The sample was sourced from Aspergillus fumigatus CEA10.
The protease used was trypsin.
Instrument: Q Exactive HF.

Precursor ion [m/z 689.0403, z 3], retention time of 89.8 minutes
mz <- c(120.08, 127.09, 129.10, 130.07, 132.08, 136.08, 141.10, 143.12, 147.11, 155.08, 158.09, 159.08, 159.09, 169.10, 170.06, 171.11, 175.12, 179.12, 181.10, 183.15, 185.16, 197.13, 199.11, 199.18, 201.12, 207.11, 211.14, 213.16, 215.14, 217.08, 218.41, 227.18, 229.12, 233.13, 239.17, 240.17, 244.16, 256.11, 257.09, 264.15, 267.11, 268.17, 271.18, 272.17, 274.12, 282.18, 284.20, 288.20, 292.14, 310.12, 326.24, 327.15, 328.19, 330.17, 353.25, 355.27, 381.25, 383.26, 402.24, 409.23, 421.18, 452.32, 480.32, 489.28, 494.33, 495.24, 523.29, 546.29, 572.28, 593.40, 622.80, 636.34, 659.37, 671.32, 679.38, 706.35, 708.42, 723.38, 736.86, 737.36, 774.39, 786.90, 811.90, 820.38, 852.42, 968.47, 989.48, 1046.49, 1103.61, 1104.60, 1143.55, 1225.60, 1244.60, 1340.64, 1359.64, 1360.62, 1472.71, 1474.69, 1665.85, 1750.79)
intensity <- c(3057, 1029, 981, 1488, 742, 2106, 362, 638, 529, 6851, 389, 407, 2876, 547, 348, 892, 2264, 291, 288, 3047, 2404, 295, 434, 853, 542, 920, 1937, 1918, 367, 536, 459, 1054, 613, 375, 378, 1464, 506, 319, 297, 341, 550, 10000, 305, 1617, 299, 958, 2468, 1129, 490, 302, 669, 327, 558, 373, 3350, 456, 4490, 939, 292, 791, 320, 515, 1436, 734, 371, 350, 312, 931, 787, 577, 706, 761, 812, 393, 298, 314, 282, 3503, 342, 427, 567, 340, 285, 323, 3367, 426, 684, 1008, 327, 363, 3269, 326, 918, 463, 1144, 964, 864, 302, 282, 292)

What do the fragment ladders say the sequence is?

Neutral precursor mass: 2064.099 Da, from m/z 689.0403 at charge 3+.

Beginning at water plus a proton (19.018), read the y ions from the C-terminus:
y1 175.12: +156.10 = R
y2 288.20: +113.08 = L/I
y3 402.24: +114.04 = N
y4 489.28: +87.04 = S
y5 636.34: +147.06 = F
y6 723.38: +87.04 = S
y7 852.42: +129.04 = E
y8 989.48: +137.06 = H
y9 1046.49: +57.01 = G
y10 1143.55: +97.06 = P
y11 1244.60: +101.05 = T
y12 1359.64: +115.04 = D
y13 1472.71: +113.07 = L/I
From the last y ion to the whole peptide (MH+): 592.40 = unidentified residues

b series, read from the N-terminus, starting from a proton (1.007):
b2 211.14: +210.13 = a mass that would fit L/I + P
b3 268.17: +57.03 = G
b4 381.25: +113.08 = L/I
b5 494.33: +113.08 = L/I
b6 593.40: +99.07 = V

These singly charged ions give only part of the sequence: [210.13 Da]GLLVLDTPGHESFSNLR. Any L could be I.

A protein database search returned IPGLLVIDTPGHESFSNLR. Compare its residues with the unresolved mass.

210.13: IP, 210.137 by calculation
Whole peptide: calculated 2064.100 Da, measured 2064.099.

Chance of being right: 99%
Fragment matches:
268.17 b3
155.08 internal-PG
381.25 b4
723.38 y6
852.42 y7
353.25 a4
1143.55 y10
120.08 immonium F
183.15 a2
284.20 internal-GLL
185.16 internal-LV-CO
175.12 y1
211.14 b2
213.16 internal-LV
240.17 a3
480.32 internal-PGLLV
1359.64 y12
288.20 y2
227.18 internal-LL
127.09 internal-PG-CO
1046.49 y9
383.26 internal-GLLV
1244.60 y11
171.11 internal-GL
1472.71 y13
199.18 internal-LL-CO
572.28 y10++
636.34 y5
489.28 y4
622.80 y11++
989.48 y8
326.24 internal-LLV
143.12 internal-GL-CO
229.12 internal-ID
593.40 b6
328.19 internal-VID
267.11 internal-HE
201.12 internal-ID-CO
217.08 internal-DT
199.11 internal-TP
737.36 y13++ isotope
671.32 y12-H2O++
158.09 y1-NH3
494.33 b5
495.24 y8++
736.86 y13++
421.18 internal-PGHE
706.35 y6-NH3
271.18 y2-NH3
402.24 y3
181.10 internal-TP-H2O